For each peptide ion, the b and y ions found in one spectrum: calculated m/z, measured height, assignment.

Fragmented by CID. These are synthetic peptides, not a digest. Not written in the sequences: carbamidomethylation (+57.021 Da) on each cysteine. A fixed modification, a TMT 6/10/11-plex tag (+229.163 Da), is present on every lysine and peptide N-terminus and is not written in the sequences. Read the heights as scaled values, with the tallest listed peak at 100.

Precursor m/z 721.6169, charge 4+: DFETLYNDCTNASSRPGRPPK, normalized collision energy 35
(1387.604, 1.6)[b9] (1227.573, 37.1)[b8] (1210.722, 3.2)[y9] (1157.540, 4.8)[b18++]
(1132.076, 9.7)[y18++] (1123.690, 4.8)[y8] (1112.546, 8.1)[b7] (1081.552, 9.7)[y17++]
(1079.489, 6.5)[b17++] (1025.010, 32.3)[y16++] (1002.452, 17.7)[b15++] (998.503, 25.8)[b6]
(943.479, 45.2)[y15++] (886.457, 33.9)[y14++] (880.557, 12.9)[y6] (847.090, 66.1)[y20+++]
(836.731, 32.3)[b20+++] (835.440, 72.6)[b5] (828.944, 43.6)[y13++] (804.380, 3.2)[b19+++]
(798.067, 12.9)[y19+++] (783.504, 3.2)[y5] (772.029, 100.0)[b18+++] (755.053, 35.5)[y18+++]
(748.928, 19.4)[y12++] (726.482, 3.2)[y4] (698.405, 25.8)[y11++] (683.676, 43.6)[y16+++]
(641.383, 12.9)[y10++] (629.322, 17.7)[y15+++] (621.308, 48.4)[b3] (605.865, 9.7)[y9++]
(591.307, 11.3)[y14+++] (570.381, 69.3)[y3] (562.349, 8.1)[y8++] (552.965, 80.7)[y13+++]
(518.833, 1.6)[y7++] (492.266, 11.3)[b2] (473.328, 17.7)[y2] (465.939, 4.8)[y11+++]
(440.782, 19.4)[y6++] (427.924, 8.1)[y10+++] (404.245, 1.6)[y9+++] (376.276, 53.2)[y1]
(375.235, 4.8)[y8+++] (363.745, 1.6)[y4++] (346.224, 3.2)[y7+++] (345.197, 21.0)[b1]
(285.694, 4.8)[y3++] (261.839, 1.6)[y5+++]

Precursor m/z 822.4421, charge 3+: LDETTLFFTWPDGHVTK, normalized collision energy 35
(1752.868, 1.0)[b13] (1695.847, 2.0)[b12] (1483.767, 5.0)[b10] (1416.747, 1.0)[y10]
(1297.688, 17.0)[b9] (1269.679, 6.0)[y9] (1196.640, 12.0)[b8] (1168.631, 9.0)[y8]
(1062.036, 2.0)[y16++] (1049.572, 26.0)[b7] (1045.525, 4.0)[b16++] (1004.523, 5.0)[y15++]
(995.001, 18.0)[b15++] (982.552, 100.0)[y7] (945.467, 24.0)[b14++] (940.001, 1.0)[y14++]
(902.503, 34.0)[b6] (885.499, 12.0)[y6] (789.419, 9.0)[b5] (782.411, 4.0)[y11++]
(770.472, 16.0)[y5] (713.451, 7.0)[y4] (708.877, 3.0)[y10++] (688.371, 3.0)[b4]
(635.343, 6.0)[y9++] (587.324, 4.0)[b3] (584.819, 11.0)[y8++] (576.392, 39.0)[y3]
(491.780, 47.0)[y7++] (477.323, 41.0)[y2] (458.281, 6.0)[b2] (443.253, 6.0)[y6++]
(385.740, 5.0)[y5++] (376.276, 10.0)[y1] (357.229, 3.0)[y4++] (343.254, 2.0)[b1]

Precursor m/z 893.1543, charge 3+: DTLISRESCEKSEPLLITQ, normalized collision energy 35
(1420.694, 2.6)[b10] (1266.193, 15.8)[b18++] (1257.762, 13.2)[y9] (1215.669, 73.7)[b17++]
(1167.133, 18.4)[y18++] (1159.127, 100.0)[b16++] (1116.609, 5.3)[y17++] (1102.585, 34.2)[b15++]
(1060.067, 5.3)[y16++] (1046.043, 5.3)[b14++] (1044.589, 5.3)[b7] (1003.525, 5.3)[y15++]
(997.517, 81.6)[b13++] (932.996, 5.3)[b12++] (881.958, 13.2)[y13++] (759.445, 2.6)[b5]
(710.851, 10.5)[b10++] (684.429, 10.5)[y6] (672.413, 5.3)[b4] (559.329, 5.3)[b3]
(522.798, 2.6)[b7++] (345.197, 7.9)[b1]

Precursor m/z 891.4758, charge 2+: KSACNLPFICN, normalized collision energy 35
(1489.860, 11.0)[b9] (1376.776, 9.0)[b8] (1132.655, 99.0)[b6] (1019.571, 17.0)[b5]
(905.528, 2.0)[b4] (877.424, 1.0)[y7] (825.449, 68.0)[b10++] (763.381, 4.0)[y6]
(745.497, 100.0)[b3] (688.892, 74.0)[b8++] (674.460, 16.0)[b2] (650.297, 35.0)[y5]
(615.357, 13.0)[b7++] (587.428, 6.0)[b1] (566.831, 42.0)[b6++] (553.244, 11.0)[y4]
(510.289, 12.0)[b5++] (406.175, 3.0)[y3] (293.091, 4.0)[y2]

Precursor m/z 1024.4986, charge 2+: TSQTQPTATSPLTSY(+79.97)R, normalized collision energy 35
(1873.878, 3.0)[b15] (1717.779, 6.0)[y15] (1630.747, 2.0)[y14] (1543.817, 6.0)[b13]
(1502.689, 11.0)[y13] (1442.769, 9.0)[b12] (1329.685, 1.0)[b11] (1273.582, 83.0)[y11]
(1232.632, 27.0)[b10] (1176.530, 12.0)[y10] (1145.600, 23.0)[b9] (1075.482, 13.0)[y9]
(1044.552, 14.0)[b8] (1004.445, 16.0)[y8] (973.515, 18.0)[b7] (903.397, 24.0)[y7]
(872.468, 4.0)[b6] (859.393, 1.0)[y15++] (816.365, 43.0)[y6] (775.415, 100.0)[b5]
(719.312, 5.0)[y5] (701.324, 2.0)[y12++] (647.356, 21.0)[b4] (606.228, 10.0)[y4]
(588.768, 2.0)[y10++] (546.308, 17.0)[b3] (505.181, 7.0)[y3] (418.250, 9.0)[b2]
(331.218, 6.0)[b1]

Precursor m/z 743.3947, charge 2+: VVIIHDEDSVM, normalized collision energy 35
(945.398, 4.4)[y8] (906.561, 8.9)[b6] (832.314, 8.9)[y7] (791.534, 11.1)[b5]
(668.869, 37.8)[b10++] (654.475, 44.4)[b4] (619.335, 95.6)[b9++] (575.819, 100.0)[b8++]
(541.391, 11.1)[b3] (518.305, 20.0)[b7++] (453.784, 15.6)[b6++] (428.307, 4.4)[b2]
(396.271, 6.7)[b5++]

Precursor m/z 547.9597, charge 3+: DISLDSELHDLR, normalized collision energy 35
(1102.583, 4.0)[b8] (989.499, 8.0)[b7] (869.448, 2.0)[y7] (860.456, 2.0)[b6]
(782.416, 2.0)[y6] (773.424, 16.0)[b5] (734.380, 5.0)[b11++] (677.838, 100.0)[b10++]
(658.397, 4.0)[b4] (653.373, 9.0)[y5] (649.341, 1.0)[y11++] (620.325, 6.0)[b9++]
(540.289, 15.0)[y4] (492.741, 7.0)[y8++] (458.281, 4.0)[b2] (435.227, 16.0)[y7++]
(403.230, 7.0)[y3] (345.197, 1.0)[b1] (327.190, 8.0)[y5++] (288.203, 46.0)[y2]
(270.648, 11.0)[y4++] (175.119, 6.0)[y1]

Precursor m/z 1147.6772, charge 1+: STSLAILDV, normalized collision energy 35
(1030.598, 100.0)[b8] (915.571, 59.0)[b7] (802.487, 80.0)[b6] (689.403, 58.0)[b5]
(618.366, 21.0)[b4] (505.282, 8.0)[b3] (418.250, 2.0)[b2]

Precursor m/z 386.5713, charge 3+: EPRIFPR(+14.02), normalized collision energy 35
(546.340, 2.0)[y4] (485.290, 6.0)[b6++] (433.256, 1.0)[y3] (400.250, 100.0)[y6++]
(359.213, 38.0)[b1] (306.687, 2.0)[b3++] (286.187, 1.0)[y2] (189.135, 3.0)[y1]

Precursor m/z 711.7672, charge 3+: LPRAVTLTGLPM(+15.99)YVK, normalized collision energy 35
(1251.799, 61.1)[b10] (1138.715, 16.7)[b9] (896.024, 11.1)[y14++] (882.496, 55.6)[y5]
(879.513, 11.1)[b14++] (847.497, 5.6)[y13++] (829.979, 16.7)[b13++] (785.443, 11.1)[y4]
(748.447, 16.7)[b12++] (684.394, 11.1)[y10++] (674.929, 5.6)[b11++] (638.407, 50.0)[y3]
(626.403, 100.0)[b10++] (569.861, 61.1)[b9++] (541.350, 11.1)[b8++] (475.344, 27.8)[y2]
(441.751, 55.6)[y5++] (376.276, 27.8)[y1] (343.254, 5.6)[b1]